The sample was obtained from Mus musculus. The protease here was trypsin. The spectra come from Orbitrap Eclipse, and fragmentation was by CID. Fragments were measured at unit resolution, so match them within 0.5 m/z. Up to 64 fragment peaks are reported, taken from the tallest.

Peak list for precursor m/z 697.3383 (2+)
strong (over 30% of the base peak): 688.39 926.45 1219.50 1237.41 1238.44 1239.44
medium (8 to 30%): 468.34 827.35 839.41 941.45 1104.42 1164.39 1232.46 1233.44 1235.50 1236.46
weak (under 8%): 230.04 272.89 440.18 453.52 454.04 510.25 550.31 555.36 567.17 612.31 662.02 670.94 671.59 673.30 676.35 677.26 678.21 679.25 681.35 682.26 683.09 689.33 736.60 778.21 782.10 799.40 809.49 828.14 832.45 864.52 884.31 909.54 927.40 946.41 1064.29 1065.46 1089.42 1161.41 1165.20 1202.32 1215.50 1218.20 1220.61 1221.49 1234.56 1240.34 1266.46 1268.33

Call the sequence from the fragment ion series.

At charge 2+, a precursor m/z of 697.3383 gives a neutral mass of 1392.662 Da.

y series, read from the C-terminus, beginning at water plus a proton (19.018):
y ion 510.25: +491.23 = a gap, left open
y ion 567.17: +56.92 = G
y ion 839.41: +272.24 = a gap, left open
y ion 926.45: +87.04 = S
Last y -> MH+ (whole peptide): 467.22 = Y with the terminal +304.21

b fragments, read from the N-terminus, starting with one proton (1.007):
b1 468.34: +467.33 = Y with the terminal +304.21
b2 555.36: +87.02 = S
b3 612.31: +56.95 = G
b5 827.35: +215.04 = a mass that would fit N + T, or Q + S
b6 884.31: +56.96 = G
b7 941.45: +57.14 = G
b8 1104.42: +162.97 = Y
b9 1219.50: +115.08 = D
Gap from the last b ion to MH+ - H2O: 156.16 = R

So far the sequence reads (tmtpro)-YSG[215.04 Da]GGYDR, with masses in place of the unread parts.

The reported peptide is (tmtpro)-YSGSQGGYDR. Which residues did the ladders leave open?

The gap of 215.04 is SQ, calculated 215.091.
Calculated mass 1392.659 Da; observed 1392.662 Da.

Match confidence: confident, 99%
Interpreted peaks: 440.18 [a1]; 468.34 [b1]; 510.25 [y4]; 550.31 [y5-NH3]; 555.36 [b2]; 567.17 [y5]; 612.31 [b3]; 681.35 [b4-H2O]; 688.39 [parent-H2O^2]; 809.49 [b5-H2O]; 827.35 [b5]; 839.41 [y8]; 884.31 [b6]; 926.45 [y9]; 927.40 [y9 M+1]; 941.45 [b7]; 1104.42 [b8]; 1219.50 [b9]; 1220.61 [b9 M+1]